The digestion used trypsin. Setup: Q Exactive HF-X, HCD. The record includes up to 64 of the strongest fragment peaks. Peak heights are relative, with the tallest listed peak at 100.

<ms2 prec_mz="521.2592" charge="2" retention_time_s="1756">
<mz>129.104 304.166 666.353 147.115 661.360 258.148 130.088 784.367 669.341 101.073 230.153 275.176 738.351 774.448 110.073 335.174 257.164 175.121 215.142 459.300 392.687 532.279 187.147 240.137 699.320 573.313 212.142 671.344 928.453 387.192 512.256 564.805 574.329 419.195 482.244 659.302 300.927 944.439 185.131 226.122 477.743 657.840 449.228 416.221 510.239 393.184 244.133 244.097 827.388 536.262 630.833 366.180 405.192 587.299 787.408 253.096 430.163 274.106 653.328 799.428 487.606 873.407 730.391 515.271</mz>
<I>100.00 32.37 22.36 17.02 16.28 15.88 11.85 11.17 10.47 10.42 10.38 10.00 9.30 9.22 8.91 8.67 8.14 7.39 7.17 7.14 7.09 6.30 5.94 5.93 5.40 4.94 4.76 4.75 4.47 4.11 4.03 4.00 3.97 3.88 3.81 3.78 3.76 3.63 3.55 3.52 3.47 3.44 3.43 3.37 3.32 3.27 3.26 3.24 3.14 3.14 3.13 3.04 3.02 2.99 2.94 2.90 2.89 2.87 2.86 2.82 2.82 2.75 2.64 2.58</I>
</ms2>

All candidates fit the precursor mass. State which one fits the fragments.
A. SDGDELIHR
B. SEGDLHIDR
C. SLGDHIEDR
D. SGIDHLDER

D.

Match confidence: 0.99
Peak assignments:
  175.121 y1
  304.166 y2
  419.195 y3
  532.279 y4
  669.341 y5
  335.174 y5++
  784.367 y6
  392.687 y6++
  449.228 y7++
  477.743 y8++
  258.148 b3
  510.239 b5
  738.351 b7
  240.137 b3-H2O
  230.153 a3
  482.244 a5
  512.256 precursor-H2O++
  366.180 int(IDH)
  110.073 Imm-H